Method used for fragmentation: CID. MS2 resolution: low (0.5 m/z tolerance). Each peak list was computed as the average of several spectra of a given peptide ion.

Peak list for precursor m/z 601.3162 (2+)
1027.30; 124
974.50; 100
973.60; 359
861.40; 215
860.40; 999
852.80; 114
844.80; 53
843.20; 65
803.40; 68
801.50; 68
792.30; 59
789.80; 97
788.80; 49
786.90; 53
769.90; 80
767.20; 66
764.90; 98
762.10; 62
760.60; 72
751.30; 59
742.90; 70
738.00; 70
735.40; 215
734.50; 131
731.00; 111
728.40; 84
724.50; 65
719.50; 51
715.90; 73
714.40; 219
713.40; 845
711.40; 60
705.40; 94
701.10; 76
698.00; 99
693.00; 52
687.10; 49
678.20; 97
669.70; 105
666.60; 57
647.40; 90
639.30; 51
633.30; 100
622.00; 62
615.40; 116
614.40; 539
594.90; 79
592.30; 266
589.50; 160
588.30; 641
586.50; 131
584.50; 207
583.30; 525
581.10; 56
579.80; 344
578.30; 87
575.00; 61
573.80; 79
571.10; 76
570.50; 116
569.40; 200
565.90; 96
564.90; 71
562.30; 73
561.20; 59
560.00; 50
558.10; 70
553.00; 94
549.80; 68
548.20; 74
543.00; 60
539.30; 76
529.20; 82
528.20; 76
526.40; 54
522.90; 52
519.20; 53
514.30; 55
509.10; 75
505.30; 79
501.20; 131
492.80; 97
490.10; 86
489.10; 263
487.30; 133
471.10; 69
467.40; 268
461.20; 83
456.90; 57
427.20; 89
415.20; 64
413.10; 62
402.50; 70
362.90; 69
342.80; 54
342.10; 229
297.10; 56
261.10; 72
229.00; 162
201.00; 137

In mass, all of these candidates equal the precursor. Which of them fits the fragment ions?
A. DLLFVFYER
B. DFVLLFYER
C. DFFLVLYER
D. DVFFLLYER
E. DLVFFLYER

The answer is A, DLLFVFYER.

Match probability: 0.99
Interpreted peaks: {"467.40": "y(3)", "614.40": "y(4)", "713.40": "y(5)", "860.40": "y(6)", "973.60": "y(7)", "487.30": "y(7)++", "229.00": "b(2)", "342.10": "b(3)", "489.10": "b(4)", "588.30": "b(5)", "735.40": "b(6)", "1027.30": "b(8)", "201.00": "a(2)", "592.30": "parent-H2O++", "490.10": "b(4) iso1", "615.40": "y(4) iso1", "714.40": "y(5) iso1", "861.40": "y(6) iso1", "974.50": "y(7) iso1"}